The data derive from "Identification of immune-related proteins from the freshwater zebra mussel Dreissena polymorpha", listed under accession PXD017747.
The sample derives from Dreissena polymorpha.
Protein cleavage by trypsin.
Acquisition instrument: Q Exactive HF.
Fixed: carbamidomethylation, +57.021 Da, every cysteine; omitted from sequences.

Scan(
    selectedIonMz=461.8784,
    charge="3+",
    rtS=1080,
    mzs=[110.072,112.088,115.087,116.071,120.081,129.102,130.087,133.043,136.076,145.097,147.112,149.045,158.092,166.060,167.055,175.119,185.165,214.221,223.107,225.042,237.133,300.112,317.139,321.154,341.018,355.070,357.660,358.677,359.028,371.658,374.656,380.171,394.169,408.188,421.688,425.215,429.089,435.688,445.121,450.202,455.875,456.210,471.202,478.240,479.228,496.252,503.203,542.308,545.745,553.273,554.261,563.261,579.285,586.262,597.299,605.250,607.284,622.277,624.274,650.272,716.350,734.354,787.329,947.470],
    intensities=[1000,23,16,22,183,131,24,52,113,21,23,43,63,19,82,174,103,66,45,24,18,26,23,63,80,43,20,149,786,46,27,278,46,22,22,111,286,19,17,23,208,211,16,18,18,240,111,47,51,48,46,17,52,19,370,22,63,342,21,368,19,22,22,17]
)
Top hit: CREGFHTASYR - 99%
Molecular formula: C58H86N20O18S
Monoisotopic mass: 1382.6150 Da
Precursor mass error: -1.2 ppm
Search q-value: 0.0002
Measured neutral mass: 1382.613 Da
Order not shown by the fragments: C1-R2, E3-G4, S9-Y10
Explained peaks: 175.119: y1; 425.215: y3; 496.252: y4; 597.299: y5; 734.354: y6; 317.139: b2; 503.203: b4; 650.272: b5; 787.329: b6; 394.169: b6(2+); 158.092: y1-NH3; 321.154: y2-NH3; 408.188: y3-NH3; 478.240: y4-H2O; 479.228: y4-NH3; 579.285: y5-H2O; 716.350: y6-H2O; 358.677: y6-H2O(2+); 300.112: b2-NH3; 435.688: b7-H2O(2+); 471.202: b8-H2O(2+); 133.043: a1; 622.277: a5; 455.875: prec-H2O(3+); 110.072: imm H; 112.088: imm R-NH3; 120.081: imm F; 136.076: imm Y; 456.210: prec-H2O(3+) 13C